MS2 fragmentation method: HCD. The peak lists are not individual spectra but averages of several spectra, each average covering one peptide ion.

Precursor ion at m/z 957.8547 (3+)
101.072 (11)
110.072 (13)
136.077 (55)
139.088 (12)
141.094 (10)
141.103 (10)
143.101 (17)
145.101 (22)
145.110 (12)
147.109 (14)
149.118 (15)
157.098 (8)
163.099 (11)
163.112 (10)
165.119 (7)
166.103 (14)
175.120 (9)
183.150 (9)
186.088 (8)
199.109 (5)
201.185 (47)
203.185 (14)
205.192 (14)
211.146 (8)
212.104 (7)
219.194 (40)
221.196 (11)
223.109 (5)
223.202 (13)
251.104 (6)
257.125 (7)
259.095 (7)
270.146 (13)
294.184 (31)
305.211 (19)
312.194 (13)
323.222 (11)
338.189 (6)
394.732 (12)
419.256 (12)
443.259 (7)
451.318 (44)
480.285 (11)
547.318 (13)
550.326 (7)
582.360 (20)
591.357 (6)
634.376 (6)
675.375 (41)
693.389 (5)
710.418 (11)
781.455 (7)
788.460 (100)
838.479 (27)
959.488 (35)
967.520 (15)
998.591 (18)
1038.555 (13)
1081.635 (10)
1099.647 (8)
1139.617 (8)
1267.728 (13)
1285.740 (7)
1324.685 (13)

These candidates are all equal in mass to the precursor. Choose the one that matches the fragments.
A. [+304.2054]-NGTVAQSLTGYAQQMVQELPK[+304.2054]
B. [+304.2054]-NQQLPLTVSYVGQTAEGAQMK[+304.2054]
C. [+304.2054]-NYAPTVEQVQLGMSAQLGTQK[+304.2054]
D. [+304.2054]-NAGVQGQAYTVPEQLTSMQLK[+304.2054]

[+304.2054]-NQQLPLTVSYVGQTAEGAQMK[+304.2054], choice B.

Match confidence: high, 99%
Marked peaks: 451.318: y_1, 582.360: y_2, 710.418: y_3, 781.455: y_4, 838.479: y_5, 967.520: y_6, 1038.555: y_7, 1139.617: y_8, 1324.685: y_10, 419.256: b_1, 547.318: b_2, 675.375: b_3, 788.460: b_4, 998.591: b_6, 1099.647: b_7, 1285.740: b_9, 693.389: y_3-NH3, 1081.635: b_7-H2O, 1267.728: b_9-H2O, 157.098: internal VG, 183.150: internal LP-CO, 186.088: internal GQ, 211.146: internal LP, 223.109: internal SY-CO, 251.104: internal SY, 257.125: internal QQ, 294.184: internal PLT-H2O, 312.194: internal PLT, 101.072: Imm-Q, 136.077: Imm-Y, 305.211: tag ion